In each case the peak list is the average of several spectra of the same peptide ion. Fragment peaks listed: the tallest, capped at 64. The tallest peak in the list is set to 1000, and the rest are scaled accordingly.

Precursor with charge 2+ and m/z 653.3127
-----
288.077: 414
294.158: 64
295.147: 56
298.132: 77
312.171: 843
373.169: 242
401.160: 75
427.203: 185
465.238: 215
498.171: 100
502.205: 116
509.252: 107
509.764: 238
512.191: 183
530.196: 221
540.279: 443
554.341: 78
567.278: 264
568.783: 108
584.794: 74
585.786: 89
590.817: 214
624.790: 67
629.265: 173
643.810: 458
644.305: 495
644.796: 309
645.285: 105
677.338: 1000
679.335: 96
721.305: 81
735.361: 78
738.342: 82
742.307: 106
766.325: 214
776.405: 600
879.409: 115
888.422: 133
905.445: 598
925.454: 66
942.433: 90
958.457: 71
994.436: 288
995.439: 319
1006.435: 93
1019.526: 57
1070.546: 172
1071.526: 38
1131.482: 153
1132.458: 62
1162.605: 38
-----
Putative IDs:
1. GDDIEVHLDHR - confident, 99%
PTMs: none
Molecular formula: C54H84N18O20
Theoretical neutral mass: 1304.6109 Da
Share of listed intensity explained: 76%
Cleavages seen: 10 of 10
Fragment annotation:
-----
288.077: 414 [b3]
294.158: 64 [y2-H2O]
295.147: 56 [y2-NH3]
298.132: 77 [unassigned]
312.171: 843 [y2]
373.169: 242 [a4]
401.160: 75 [b4]
427.203: 185 [y3]
465.238: 215 [int. VHLD]
498.171: 100 [unassigned]
502.205: 116 [a5]
509.252: 107 [unassigned]
509.764: 238 [y8++]
512.191: 183 [b5-H2O]
530.196: 221 [b5]
540.279: 443 [y4]
554.341: 78 [unassigned]
567.278: 264 [y9++]
568.783: 108 [unassigned]
584.794: 74 [unassigned]
585.786: 89 [unassigned]
590.817: 214 [unassigned]
624.790: 67 [y10++]
629.265: 173 [b6]
643.810: 458 [unassigned]
644.305: 495 [parent-H2O++]
644.796: 309 [parent-NH3++]
645.285: 105 [unassigned]
677.338: 1000 [y5]
679.335: 96 [unassigned]
721.305: 81 [unassigned]
735.361: 78 [unassigned]
738.342: 82 [unassigned]
742.307: 106 [unassigned]
766.325: 214 [b7]
776.405: 600 [y6]
879.409: 115 [b8]
888.422: 133 [y7-NH3]
905.445: 598 [y7]
925.454: 66 [unassigned]
942.433: 90 [unassigned]
958.457: 71 [unassigned]
994.436: 288 [b9]
995.439: 319 [b9 iso1]
1006.435: 93 [unassigned]
1019.526: 57 [unassigned]
1070.546: 172 [unassigned]
1071.526: 38 [unassigned]
1131.482: 153 [b10]
1132.458: 62 [unassigned]
1162.605: 38 [unassigned]
-----

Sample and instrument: Taxon: Zea mays. The fragmentation method was CID.